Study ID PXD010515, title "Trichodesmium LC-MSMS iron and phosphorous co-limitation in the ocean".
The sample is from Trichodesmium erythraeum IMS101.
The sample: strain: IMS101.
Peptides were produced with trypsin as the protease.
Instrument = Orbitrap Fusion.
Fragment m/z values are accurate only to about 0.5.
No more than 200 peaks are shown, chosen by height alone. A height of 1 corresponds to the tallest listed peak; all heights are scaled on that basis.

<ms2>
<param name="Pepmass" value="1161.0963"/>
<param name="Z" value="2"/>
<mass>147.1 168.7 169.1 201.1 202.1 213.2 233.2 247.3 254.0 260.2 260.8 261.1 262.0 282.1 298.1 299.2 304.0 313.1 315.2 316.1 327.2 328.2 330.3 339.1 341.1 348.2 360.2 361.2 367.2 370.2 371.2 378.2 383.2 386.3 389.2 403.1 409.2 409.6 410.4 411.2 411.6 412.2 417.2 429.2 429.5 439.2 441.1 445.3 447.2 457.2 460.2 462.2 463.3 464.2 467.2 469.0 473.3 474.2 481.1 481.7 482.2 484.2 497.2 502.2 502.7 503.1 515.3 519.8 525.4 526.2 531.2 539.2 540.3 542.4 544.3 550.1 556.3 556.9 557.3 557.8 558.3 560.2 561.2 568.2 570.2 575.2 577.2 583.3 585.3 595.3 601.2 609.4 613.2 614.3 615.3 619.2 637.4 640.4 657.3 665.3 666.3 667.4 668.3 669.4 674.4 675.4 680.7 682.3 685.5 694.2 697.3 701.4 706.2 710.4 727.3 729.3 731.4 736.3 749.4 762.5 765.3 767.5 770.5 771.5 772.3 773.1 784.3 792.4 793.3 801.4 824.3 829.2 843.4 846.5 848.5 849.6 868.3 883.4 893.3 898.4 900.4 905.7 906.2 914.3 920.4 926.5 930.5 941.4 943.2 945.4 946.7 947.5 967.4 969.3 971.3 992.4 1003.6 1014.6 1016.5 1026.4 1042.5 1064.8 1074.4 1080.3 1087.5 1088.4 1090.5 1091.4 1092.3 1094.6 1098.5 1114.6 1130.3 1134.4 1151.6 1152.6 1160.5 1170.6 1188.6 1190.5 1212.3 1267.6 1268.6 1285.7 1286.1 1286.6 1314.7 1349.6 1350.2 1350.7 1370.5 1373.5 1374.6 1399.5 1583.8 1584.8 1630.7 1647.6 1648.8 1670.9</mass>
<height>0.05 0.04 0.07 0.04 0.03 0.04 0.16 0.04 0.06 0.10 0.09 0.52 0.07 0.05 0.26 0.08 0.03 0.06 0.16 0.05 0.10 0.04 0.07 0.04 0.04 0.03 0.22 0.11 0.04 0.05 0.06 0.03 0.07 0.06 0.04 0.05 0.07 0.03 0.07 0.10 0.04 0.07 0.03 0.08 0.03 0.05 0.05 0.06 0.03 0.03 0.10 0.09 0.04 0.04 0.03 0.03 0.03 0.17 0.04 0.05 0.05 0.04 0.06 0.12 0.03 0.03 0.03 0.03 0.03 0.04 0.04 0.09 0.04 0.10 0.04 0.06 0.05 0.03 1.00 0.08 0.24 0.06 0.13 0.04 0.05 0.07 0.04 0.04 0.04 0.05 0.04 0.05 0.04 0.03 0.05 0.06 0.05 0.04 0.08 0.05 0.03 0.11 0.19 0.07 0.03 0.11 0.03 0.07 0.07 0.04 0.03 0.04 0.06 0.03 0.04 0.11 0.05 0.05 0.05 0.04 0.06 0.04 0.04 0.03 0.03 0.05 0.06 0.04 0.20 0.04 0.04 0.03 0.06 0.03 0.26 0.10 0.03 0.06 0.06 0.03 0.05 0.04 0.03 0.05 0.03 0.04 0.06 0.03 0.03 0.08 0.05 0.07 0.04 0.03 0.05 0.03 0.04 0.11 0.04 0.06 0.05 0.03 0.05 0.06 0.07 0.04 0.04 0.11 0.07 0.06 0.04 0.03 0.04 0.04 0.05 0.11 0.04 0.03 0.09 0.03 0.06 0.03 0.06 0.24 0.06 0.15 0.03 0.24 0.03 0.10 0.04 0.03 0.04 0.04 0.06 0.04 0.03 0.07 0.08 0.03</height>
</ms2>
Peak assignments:
ion	m/z
y1 +K	147.1
y2 +I	260.2
y3 +E	389.2
y4 +A	460.2
y5 +P	557.3
y7 +YQ	848.5
y8 +V	947.5
y9 +M[Oxidation]	1094.6
y10 +G	1151.6
y12 +PT	1349.6
y12^2	675.4
b2 +LF	261.1
b3 +V	360.2
b4 +L	473.3
b6 +NS	674.4
b11	1170.6
b13 +GM[Oxidation]	1374.6
y3-H2O	371.2
y5-H2O	539.2
y6-H2O	667.4
y6-NH3	668.3
y15-NH3	1630.7
b5-NH3	570.2
b6-NH3	657.3
a2	233.2
a4	445.3
y6-NH3 iso1	669.4
y7 iso1	849.6
Peptide call: LFVLNSPSNPTGM[Oxidation]VYQPAEIK - very strong, 99%
Molecular formula: C105H165N25O32S
Monoisotopic mass: 2320.1773 Da
Matched intensity: 29%
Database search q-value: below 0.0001
Source protein: Aminotransferase (Tery_0293, Q119Q1)
Observed mass: 2320.178 Da
Stretches of unproven order: L1-F2, N5-S6, P7-N9, P10-T11, Y15-Q16